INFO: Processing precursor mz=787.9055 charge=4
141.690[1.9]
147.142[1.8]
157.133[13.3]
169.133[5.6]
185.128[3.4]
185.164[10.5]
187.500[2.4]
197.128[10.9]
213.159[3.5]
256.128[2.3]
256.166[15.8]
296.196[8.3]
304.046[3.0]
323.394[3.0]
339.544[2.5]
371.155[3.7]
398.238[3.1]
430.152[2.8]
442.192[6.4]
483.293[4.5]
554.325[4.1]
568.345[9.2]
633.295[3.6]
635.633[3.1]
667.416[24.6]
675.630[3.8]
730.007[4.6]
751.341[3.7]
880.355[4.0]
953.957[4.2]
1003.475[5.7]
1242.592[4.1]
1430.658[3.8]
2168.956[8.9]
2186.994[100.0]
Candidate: AIAIAAGVPVVPGTDAPITSLHEAHEFSNTY, 60%
Neutral mass: 3147.593 Da
Ions assigned: y20 = 2186.994; b2 = 185.128; b3 = 256.166; b7 = 568.345; b8 = 667.416; y7-NH3 = 880.355; a2 = 157.133; internal-VP-CO = 169.133; internal-VP = 197.128; internal-PGT = 256.128; internal-VPV = 296.196; internal-PGTD = 371.155; internal-PGTDA = 442.192

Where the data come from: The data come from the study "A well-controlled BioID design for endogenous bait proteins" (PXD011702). Taxonomy: Homo sapiens. The sample: strain: HCT116; material: cells; treatment: doxorubicin and biotin; dose: doxorubicin 1 µM; biotin 50 µM; time: 24 h; medium: McCoy's 5A with dialyzed FBS; extract: streptavidin enrichment of biotinylated proteins. The proteins underwent trypsin digestion. Instrument of acquisition: Q Exactive. Peaks come from MaxQuant's processed lists, in which most multiply charged fragments are given as 1+.